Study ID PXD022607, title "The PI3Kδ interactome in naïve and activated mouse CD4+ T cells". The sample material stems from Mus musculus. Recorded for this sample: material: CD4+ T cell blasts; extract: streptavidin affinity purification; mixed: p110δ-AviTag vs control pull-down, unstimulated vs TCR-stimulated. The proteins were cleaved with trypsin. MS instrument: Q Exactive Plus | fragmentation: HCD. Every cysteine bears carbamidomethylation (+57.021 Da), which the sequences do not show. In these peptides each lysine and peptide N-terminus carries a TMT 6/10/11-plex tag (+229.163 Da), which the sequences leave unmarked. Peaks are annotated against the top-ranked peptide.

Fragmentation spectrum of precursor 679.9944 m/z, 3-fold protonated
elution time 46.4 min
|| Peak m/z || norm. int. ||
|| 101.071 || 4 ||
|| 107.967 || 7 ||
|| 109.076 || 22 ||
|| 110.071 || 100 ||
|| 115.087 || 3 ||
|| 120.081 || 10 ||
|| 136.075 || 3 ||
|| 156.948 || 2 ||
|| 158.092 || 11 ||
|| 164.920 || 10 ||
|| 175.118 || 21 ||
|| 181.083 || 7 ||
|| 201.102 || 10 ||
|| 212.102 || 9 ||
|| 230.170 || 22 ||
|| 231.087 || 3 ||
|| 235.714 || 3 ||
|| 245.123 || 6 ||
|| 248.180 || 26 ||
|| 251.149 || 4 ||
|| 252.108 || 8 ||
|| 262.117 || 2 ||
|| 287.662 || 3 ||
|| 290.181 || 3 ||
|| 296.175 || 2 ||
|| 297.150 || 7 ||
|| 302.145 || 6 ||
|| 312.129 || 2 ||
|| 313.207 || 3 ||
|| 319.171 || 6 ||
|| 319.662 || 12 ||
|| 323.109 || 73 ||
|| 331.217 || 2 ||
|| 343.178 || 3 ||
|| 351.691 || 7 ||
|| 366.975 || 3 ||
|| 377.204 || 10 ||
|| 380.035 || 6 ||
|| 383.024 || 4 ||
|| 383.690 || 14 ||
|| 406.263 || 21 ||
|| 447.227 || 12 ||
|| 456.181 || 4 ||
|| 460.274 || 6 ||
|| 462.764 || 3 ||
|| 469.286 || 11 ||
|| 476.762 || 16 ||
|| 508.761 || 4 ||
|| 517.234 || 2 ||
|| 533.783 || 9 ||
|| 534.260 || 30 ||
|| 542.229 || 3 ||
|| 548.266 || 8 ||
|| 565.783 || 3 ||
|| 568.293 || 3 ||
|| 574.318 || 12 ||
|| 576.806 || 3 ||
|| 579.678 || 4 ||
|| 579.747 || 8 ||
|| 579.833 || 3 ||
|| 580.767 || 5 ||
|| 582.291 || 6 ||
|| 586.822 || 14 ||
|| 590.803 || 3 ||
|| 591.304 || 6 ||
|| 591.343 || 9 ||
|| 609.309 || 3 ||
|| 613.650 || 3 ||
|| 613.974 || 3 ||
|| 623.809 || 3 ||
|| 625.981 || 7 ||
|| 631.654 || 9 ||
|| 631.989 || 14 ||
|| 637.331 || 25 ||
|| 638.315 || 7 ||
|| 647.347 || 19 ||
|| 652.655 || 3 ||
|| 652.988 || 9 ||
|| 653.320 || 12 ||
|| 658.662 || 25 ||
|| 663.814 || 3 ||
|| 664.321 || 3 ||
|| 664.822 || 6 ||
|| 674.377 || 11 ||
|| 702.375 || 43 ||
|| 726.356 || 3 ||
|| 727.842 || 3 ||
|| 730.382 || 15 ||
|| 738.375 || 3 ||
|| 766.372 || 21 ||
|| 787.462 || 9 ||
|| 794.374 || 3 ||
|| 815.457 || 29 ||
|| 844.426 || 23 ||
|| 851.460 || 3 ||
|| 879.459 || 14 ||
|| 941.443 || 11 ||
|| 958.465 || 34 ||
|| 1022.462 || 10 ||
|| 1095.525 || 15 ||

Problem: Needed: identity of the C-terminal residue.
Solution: Arginine [R].

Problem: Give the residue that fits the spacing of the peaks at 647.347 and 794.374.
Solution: Difference 147.027, in line with methionine (M) with oxidation (residue mass 147.035).

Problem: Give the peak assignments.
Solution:
175.118,y1
319.171,y3
447.227,y5
534.260,y6
647.347,y7
794.374,y8
1022.462,y10
377.204,b1
638.315,b3
766.372,b4
879.459,b5
508.761,b6++
565.783,b7++
158.092,y1-NH3
245.123,y2-NH3
302.145,y3-NH3
517.234,y6-NH3
730.382,y8-CH4SO
844.426,y9-CH4SO
958.465,y10-CH4SO
1095.525,y11-CH4SO
460.274,b2-CH4SO
574.318,b3-CH4SO
702.375,b4-CH4SO
815.457,b5-CH4SO
738.375,a4
851.460,a5
658.662,precursor-CH4SO+++
101.071,imm Q
110.071,imm H
120.081,imm F
230.170,whole tag

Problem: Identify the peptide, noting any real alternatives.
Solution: M[Oxidation]FNQLHNNM[Oxidation]LSGAGSR [confident]

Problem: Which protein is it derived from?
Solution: Stimulator of interferon genes protein (Sting1, Q3TBT3), residues 180 to 195.

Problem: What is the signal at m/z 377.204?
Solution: mz=377.204; ion=b1; description=the first residue (M), charge 1+